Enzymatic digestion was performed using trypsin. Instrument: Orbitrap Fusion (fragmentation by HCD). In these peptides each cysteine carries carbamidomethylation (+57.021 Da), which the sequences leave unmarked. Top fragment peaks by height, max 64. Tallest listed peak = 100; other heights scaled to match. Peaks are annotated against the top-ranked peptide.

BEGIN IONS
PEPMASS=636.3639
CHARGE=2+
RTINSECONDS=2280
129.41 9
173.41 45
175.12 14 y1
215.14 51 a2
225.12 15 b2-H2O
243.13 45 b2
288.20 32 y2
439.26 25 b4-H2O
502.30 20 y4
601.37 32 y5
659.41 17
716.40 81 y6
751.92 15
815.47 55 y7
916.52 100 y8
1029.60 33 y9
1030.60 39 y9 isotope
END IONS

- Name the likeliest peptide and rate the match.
  ELLTVDVVDLR
Confidence: 99%